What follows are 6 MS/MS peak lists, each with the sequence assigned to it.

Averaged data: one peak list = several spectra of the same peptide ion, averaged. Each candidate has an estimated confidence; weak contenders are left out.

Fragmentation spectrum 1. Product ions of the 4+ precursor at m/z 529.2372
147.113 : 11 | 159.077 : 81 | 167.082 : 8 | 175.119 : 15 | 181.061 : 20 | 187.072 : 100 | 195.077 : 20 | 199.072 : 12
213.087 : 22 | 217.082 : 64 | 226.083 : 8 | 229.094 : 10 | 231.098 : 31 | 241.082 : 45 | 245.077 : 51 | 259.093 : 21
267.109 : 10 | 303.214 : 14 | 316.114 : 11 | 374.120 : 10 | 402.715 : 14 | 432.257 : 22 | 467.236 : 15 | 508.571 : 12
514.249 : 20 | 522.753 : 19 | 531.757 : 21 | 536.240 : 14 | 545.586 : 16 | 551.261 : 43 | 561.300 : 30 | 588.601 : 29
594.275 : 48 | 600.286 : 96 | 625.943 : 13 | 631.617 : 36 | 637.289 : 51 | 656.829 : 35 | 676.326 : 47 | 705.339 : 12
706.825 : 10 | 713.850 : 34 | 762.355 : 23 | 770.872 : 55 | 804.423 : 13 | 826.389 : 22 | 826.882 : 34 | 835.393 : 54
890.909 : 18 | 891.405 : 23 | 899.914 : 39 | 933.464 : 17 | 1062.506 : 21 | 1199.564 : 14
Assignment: ADEEENNLHEEKDEERK
Assignment confidence: 99%
Other possibilities: none in contention
Calculated monoisotopic mass: 2112.9196 Da | Explained intensity: 75% | Protein: Formate dehydrogenase-O iron-sulfur subunit (fdoH, P0AAJ5) | Protein's organism: Escherichia coli
Fragment annotation:
147.113 : 11 (y1) | 159.077 : 81 (a2) | 167.082 : 8 (?) | 175.119 : 15 (?) | 181.061 : 20 (?) | 187.072 : 100 (b2) | 195.077 : 20 (?) | 199.072 : 12 (?)
213.087 : 22 (?) | 217.082 : 64 (internal-DE-CO) | 226.083 : 8 (?) | 229.094 : 10 (internal-NN) | 231.098 : 31 (internal-EE-CO) | 241.082 : 45 (internal-EE-H2O) | 245.077 : 51 (internal-DE) | 259.093 : 21 (internal-EE)
267.109 : 10 (internal-HE) | 303.214 : 14 (y2) | 316.114 : 11 (b3) | 374.120 : 10 (internal-DEE) | 402.715 : 14 (y6^2) | 432.257 : 22 (y3) | 467.236 : 15 (y7^2) | 508.571 : 12 (?)
514.249 : 20 (y12^3) | 522.753 : 19 (y8-H2O^2) | 531.757 : 21 (y8^2) | 536.240 : 14 (?) | 545.586 : 16 (?) | 551.261 : 43 (?) | 561.300 : 30 (y4) | 588.601 : 29 (?)
594.275 : 48 (?) | 600.286 : 96 (y9^2) | 625.943 : 13 (?) | 631.617 : 36 (?) | 637.289 : 51 (?) | 656.829 : 35 (y10^2) | 676.326 : 47 (y5) | 705.339 : 12 (y11-NH3^2)
706.825 : 10 (?) | 713.850 : 34 (y11^2) | 762.355 : 23 (y12-NH3^2) | 770.872 : 55 (y12^2) | 804.423 : 13 (y6) | 826.389 : 22 (y13-H2O^2) | 826.882 : 34 (y13-NH3^2) | 835.393 : 54 (y13^2)
890.909 : 18 (y14-H2O^2) | 891.405 : 23 (y14-NH3^2) | 899.914 : 39 (y14^2) | 933.464 : 17 (y7) | 1062.506 : 21 (y8) | 1199.564 : 14 (y9)

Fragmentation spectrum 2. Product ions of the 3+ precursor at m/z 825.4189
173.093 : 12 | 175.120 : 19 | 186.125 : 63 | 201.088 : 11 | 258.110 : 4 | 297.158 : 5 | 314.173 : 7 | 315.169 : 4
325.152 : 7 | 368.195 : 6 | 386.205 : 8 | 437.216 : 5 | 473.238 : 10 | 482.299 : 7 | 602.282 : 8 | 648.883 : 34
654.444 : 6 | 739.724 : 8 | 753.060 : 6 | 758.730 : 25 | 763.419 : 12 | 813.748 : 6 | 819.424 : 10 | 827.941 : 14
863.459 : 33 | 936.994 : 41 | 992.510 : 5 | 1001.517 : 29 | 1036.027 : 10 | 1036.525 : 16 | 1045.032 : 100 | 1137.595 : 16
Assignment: AEGKSEFAENDAYVHATPLIRR
Assignment confidence: 99%
Other possibilities: none in contention
Calculated monoisotopic mass: 2473.2350 Da | Explained intensity: 94% | Protein: Dihydrolipoyllysine-residue acetyltransferase component of pyruvate dehydrogenase complex (aceF, P06959) | Protein's organism: Escherichia coli
Fragment annotation:
173.093 : 12 (a2) | 175.120 : 19 (y1) | 186.125 : 63 (internal-GK) | 201.088 : 11 (b2) | 258.110 : 4 (b3) | 297.158 : 5 (internal-EGK-H2O) | 314.173 : 7 (?) | 315.169 : 4 (internal-EGK)
325.152 : 7 (?) | 368.195 : 6 (b4-H2O) | 386.205 : 8 (b4) | 437.216 : 5 (?) | 473.238 : 10 (b5) | 482.299 : 7 (y8^2) | 602.282 : 8 (b6) | 648.883 : 34 (y11^2)
654.444 : 6 (y5) | 739.724 : 8 (y19^3) | 753.060 : 6 (?) | 758.730 : 25 (y20^3) | 763.419 : 12 (y13^2) | 813.748 : 6 (?) | 819.424 : 10 (precursor-H2O^3) | 827.941 : 14 (y14^2)
863.459 : 33 (y15^2) | 936.994 : 41 (y16^2) | 992.510 : 5 (y17-H2O^2) | 1001.517 : 29 (y17^2) | 1036.027 : 10 (y18-H2O^2) | 1036.525 : 16 (y18-NH3^2) | 1045.032 : 100 (y18^2) | 1137.595 : 16 (y20^2)

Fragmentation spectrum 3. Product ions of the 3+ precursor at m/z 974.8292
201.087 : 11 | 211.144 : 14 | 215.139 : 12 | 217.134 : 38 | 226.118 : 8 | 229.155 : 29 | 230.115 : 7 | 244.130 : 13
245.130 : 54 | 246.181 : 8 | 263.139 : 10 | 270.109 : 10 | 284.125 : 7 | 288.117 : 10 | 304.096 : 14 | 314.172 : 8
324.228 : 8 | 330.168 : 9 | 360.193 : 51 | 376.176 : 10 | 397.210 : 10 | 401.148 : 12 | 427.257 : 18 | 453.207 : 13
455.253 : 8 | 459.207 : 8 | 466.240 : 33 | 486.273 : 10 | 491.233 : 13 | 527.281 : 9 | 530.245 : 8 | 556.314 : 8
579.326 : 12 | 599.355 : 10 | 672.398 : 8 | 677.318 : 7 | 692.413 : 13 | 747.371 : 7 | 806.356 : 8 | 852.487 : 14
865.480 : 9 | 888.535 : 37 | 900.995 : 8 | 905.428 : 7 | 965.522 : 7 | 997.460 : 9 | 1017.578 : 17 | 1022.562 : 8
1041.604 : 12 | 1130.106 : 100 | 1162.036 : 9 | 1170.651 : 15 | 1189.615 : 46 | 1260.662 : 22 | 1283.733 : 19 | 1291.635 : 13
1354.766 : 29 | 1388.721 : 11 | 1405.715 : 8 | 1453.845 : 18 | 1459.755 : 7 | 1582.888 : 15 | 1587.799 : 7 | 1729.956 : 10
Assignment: AESYPLLLSADTTTAQAGDEPVLIYQR
Assignment confidence: 90%
Other possibilities: none in contention
Calculated monoisotopic mass: 2921.4658 Da | Explained intensity: 24% | Protein: Tetraacyldisaccharide 4'-kinase (lpxK, P27300) | Protein's organism: Escherichia coli
Fragment annotation:
201.087 : 11 (b2) | 211.144 : 14 (?) | 215.139 : 12 (?) | 217.134 : 38 (?) | 226.118 : 8 (?) | 229.155 : 29 (?) | 230.115 : 7 (?) | 244.130 : 13 (?)
245.130 : 54 (?) | 246.181 : 8 (?) | 263.139 : 10 (?) | 270.109 : 10 (b3-H2O) | 284.125 : 7 (?) | 288.117 : 10 (b3) | 304.096 : 14 (?) | 314.172 : 8 (?)
324.228 : 8 (internal-PLL) | 330.168 : 9 (?) | 360.193 : 51 (?) | 376.176 : 10 (?) | 397.210 : 10 (?) | 401.148 : 12 (?) | 427.257 : 18 (?) | 453.207 : 13 (?)
455.253 : 8 (?) | 459.207 : 8 (?) | 466.240 : 33 (y3) | 486.273 : 10 (?) | 491.233 : 13 (?) | 527.281 : 9 (?) | 530.245 : 8 (?) | 556.314 : 8 (?)
579.326 : 12 (y4) | 599.355 : 10 (?) | 672.398 : 8 (?) | 677.318 : 7 (?) | 692.413 : 13 (y5) | 747.371 : 7 (?) | 806.356 : 8 (?) | 852.487 : 14 (?)
865.480 : 9 (?) | 888.535 : 37 (y7) | 900.995 : 8 (?) | 905.428 : 7 (?) | 965.522 : 7 (?) | 997.460 : 9 (?) | 1017.578 : 17 (y8) | 1022.562 : 8 (?)
1041.604 : 12 (?) | 1130.106 : 100 (?) | 1162.036 : 9 (?) | 1170.651 : 15 (?) | 1189.615 : 46 (y10) | 1260.662 : 22 (y11) | 1283.733 : 19 (?) | 1291.635 : 13 (?)
1354.766 : 29 (?) | 1388.721 : 11 (y12) | 1405.715 : 8 (?) | 1453.845 : 18 (?) | 1459.755 : 7 (y13) | 1582.888 : 15 (?) | 1587.799 : 7 (?) | 1729.956 : 10 (?)

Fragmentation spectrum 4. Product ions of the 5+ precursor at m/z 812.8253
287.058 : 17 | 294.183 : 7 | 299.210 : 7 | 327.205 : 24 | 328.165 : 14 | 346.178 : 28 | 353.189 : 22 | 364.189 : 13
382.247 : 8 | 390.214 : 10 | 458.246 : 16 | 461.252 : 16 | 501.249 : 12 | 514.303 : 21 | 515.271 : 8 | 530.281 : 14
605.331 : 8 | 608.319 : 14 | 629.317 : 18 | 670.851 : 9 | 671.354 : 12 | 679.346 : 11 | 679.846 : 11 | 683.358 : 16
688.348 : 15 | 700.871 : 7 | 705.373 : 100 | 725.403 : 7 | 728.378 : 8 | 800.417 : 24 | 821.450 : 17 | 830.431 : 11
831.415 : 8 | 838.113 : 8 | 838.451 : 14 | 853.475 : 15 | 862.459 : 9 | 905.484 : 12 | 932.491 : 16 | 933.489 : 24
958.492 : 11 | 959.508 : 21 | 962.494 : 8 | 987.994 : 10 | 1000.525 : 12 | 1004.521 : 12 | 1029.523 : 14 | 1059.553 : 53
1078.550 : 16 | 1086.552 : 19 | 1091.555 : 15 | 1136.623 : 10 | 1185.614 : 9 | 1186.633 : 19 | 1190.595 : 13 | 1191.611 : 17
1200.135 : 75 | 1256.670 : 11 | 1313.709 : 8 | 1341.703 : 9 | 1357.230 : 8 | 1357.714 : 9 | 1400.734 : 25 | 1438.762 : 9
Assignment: ALAAMGPAFQQVYSLLPTLLHYHHPLMPGYLDGNVPK
Assignment confidence: 99%
Other possibilities: none in contention
Calculated monoisotopic mass: 4059.0903 Da | Explained intensity: 47% | Protein: Adenylate cyclase (cyaA, P00936) | Protein's organism: Escherichia coli
Fragment annotation:
287.058 : 17 (?) | 294.183 : 7 (?) | 299.210 : 7 (a4) | 327.205 : 24 (b4) | 328.165 : 14 (?) | 346.178 : 28 (internal-YSL-H2O) | 353.189 : 22 (?) | 364.189 : 13 (internal-YSL)
382.247 : 8 (?) | 390.214 : 10 (?) | 458.246 : 16 (b5) | 461.252 : 16 (?) | 501.249 : 12 (?) | 514.303 : 21 (y5) | 515.271 : 8 (b6) | 530.281 : 14 (y10^2)
605.331 : 8 (?) | 608.319 : 14 (?) | 629.317 : 18 (?) | 670.851 : 9 (?) | 671.354 : 12 (internal-PAFQQV) | 679.346 : 11 (?) | 679.846 : 11 (?) | 683.358 : 16 (b8)
688.348 : 15 (?) | 700.871 : 7 (y13^2) | 705.373 : 100 (?) | 725.403 : 7 (internal-PTLLHY) | 728.378 : 8 (?) | 800.417 : 24 (y21^3) | 821.450 : 17 (?) | 830.431 : 11 (b9)
831.415 : 8 (?) | 838.113 : 8 (y22^3) | 838.451 : 14 (y22^3 13C) | 853.475 : 15 (?) | 862.459 : 9 (?) | 905.484 : 12 (y8) | 932.491 : 16 (?) | 933.489 : 24 (?)
958.492 : 11 (b10) | 959.508 : 21 (?) | 962.494 : 8 (y9) | 987.994 : 10 (y17^2) | 1000.525 : 12 (?) | 1004.521 : 12 (?) | 1029.523 : 14 (?) | 1059.553 : 53 (y10)
1078.550 : 16 (?) | 1086.552 : 19 (b11) | 1091.555 : 15 (?) | 1136.623 : 10 (?) | 1185.614 : 9 (b12) | 1186.633 : 19 (?) | 1190.595 : 13 (y11) | 1191.611 : 17 (y21-NH3^2)
1200.135 : 75 (y21^2) | 1256.670 : 11 (y22^2) | 1313.709 : 8 (?) | 1341.703 : 9 (?) | 1357.230 : 8 (?) | 1357.714 : 9 (?) | 1400.734 : 25 (y13) | 1438.762 : 9 (?)

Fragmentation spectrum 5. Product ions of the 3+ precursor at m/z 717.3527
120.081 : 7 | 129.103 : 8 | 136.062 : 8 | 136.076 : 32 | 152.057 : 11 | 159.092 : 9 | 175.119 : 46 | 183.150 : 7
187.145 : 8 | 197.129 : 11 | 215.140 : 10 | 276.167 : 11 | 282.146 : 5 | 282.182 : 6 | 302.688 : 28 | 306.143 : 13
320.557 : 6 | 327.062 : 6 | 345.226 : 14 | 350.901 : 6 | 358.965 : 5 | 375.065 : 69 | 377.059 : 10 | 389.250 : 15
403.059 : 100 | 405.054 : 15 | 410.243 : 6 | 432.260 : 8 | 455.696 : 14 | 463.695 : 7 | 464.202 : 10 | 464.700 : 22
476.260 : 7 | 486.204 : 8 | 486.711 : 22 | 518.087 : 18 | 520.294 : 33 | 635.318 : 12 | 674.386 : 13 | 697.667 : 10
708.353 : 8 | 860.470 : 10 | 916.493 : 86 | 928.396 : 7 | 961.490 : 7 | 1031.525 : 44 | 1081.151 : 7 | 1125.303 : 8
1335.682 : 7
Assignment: AAYIMGEDPLQTDAELSAVR
Assignment confidence: 90%
Other possibilities: none in contention
Calculated monoisotopic mass: 2149.0361 Da | Explained intensity: 17% | Protein: Formate dehydrogenase H (fdhF, P07658) | Protein's organism: Escherichia coli
Fragment annotation:
120.081 : 7 (?) | 129.103 : 8 (?) | 136.062 : 8 (?) | 136.076 : 32 (Y immonium) | 152.057 : 11 (?) | 159.092 : 9 (?) | 175.119 : 46 (y1) | 183.150 : 7 (?)
187.145 : 8 (?) | 197.129 : 11 (?) | 215.140 : 10 (?) | 276.167 : 11 (?) | 282.146 : 5 (?) | 282.182 : 6 (?) | 302.688 : 28 (?) | 306.143 : 13 (b3)
320.557 : 6 (?) | 327.062 : 6 (?) | 345.226 : 14 (y3) | 350.901 : 6 (?) | 358.965 : 5 (?) | 375.065 : 69 (?) | 377.059 : 10 (?) | 389.250 : 15 (?)
403.059 : 100 (?) | 405.054 : 15 (?) | 410.243 : 6 (?) | 432.260 : 8 (y4) | 455.696 : 14 (?) | 463.695 : 7 (?) | 464.202 : 10 (?) | 464.700 : 22 (?)
476.260 : 7 (?) | 486.204 : 8 (?) | 486.711 : 22 (?) | 518.087 : 18 (?) | 520.294 : 33 (?) | 635.318 : 12 (?) | 674.386 : 13 (y6) | 697.667 : 10 (?)
708.353 : 8 (?) | 860.470 : 10 (y8) | 916.493 : 86 (?) | 928.396 : 7 (?) | 961.490 : 7 (y9) | 1031.525 : 44 (?) | 1081.151 : 7 (?) | 1125.303 : 8 (?)
1335.682 : 7 (?)

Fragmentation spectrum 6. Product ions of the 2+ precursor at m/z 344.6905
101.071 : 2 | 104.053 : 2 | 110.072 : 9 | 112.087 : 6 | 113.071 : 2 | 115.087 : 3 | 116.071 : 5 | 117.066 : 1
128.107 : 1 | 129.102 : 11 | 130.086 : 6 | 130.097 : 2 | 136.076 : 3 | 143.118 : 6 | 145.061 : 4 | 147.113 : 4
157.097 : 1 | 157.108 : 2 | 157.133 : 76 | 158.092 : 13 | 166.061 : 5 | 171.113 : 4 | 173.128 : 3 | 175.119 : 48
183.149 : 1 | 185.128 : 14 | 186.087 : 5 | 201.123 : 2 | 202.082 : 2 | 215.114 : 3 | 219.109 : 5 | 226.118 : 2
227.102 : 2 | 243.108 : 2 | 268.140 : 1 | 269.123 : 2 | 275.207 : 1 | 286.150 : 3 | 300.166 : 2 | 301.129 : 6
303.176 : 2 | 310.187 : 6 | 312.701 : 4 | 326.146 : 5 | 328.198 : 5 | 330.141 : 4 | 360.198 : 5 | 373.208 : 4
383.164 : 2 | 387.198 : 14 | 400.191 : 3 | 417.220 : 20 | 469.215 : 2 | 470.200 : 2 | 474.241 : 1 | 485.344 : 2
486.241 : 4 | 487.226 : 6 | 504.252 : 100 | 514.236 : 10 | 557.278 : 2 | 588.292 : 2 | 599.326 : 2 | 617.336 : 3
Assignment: ALSGGQR
Assignment confidence: 99%
Other possibilities: none in contention
Calculated monoisotopic mass: 687.3664 Da | Explained intensity: 69%
Fragment annotation:
101.071 : 2 (Q immonium) | 104.053 : 2 (?) | 110.072 : 9 (?) | 112.087 : 6 (R-NH3 immonium) | 113.071 : 2 (?) | 115.087 : 3 (?) | 116.071 : 5 (?) | 117.066 : 1 (internal-SG-CO)
128.107 : 1 (?) | 129.102 : 11 (?) | 130.086 : 6 (?) | 130.097 : 2 (?) | 136.076 : 3 (?) | 143.118 : 6 (?) | 145.061 : 4 (internal-SG) | 147.113 : 4 (?)
157.097 : 1 (?) | 157.108 : 2 (y1-H2O) | 157.133 : 76 (a2) | 158.092 : 13 (y1-NH3) | 166.061 : 5 (?) | 171.113 : 4 (?) | 173.128 : 3 (internal-LS-CO) | 175.119 : 48 (y1)
183.149 : 1 (?) | 185.128 : 14 (b2) | 186.087 : 5 (internal-GQ) | 201.123 : 2 (internal-LS) | 202.082 : 2 (internal-SGG) | 215.114 : 3 (?) | 219.109 : 5 (?) | 226.118 : 2 (?)
227.102 : 2 (?) | 243.108 : 2 (internal-GGQ) | 268.140 : 1 (?) | 269.123 : 2 (?) | 275.207 : 1 (?) | 286.150 : 3 (y2-NH3) | 300.166 : 2 (y6-H2O^2) | 301.129 : 6 (?)
303.176 : 2 (y2) | 310.187 : 6 (?) | 312.701 : 4 (?) | 326.146 : 5 (?) | 328.198 : 5 (?) | 330.141 : 4 (internal-SGGQ) | 360.198 : 5 (y3) | 373.208 : 4 (?)
383.164 : 2 (?) | 387.198 : 14 (?) | 400.191 : 3 (y4-NH3) | 417.220 : 20 (y4) | 469.215 : 2 (?) | 470.200 : 2 (?) | 474.241 : 1 (?) | 485.344 : 2 (?)
486.241 : 4 (y5-H2O) | 487.226 : 6 (y5-NH3) | 504.252 : 100 (y5) | 514.236 : 10 (?) | 557.278 : 2 (?) | 588.292 : 2 (?) | 599.326 : 2 (y6-H2O) | 617.336 : 3 (y6)

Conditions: The sample under study is from Escherichia coli. Note that fragmentation was by HCD.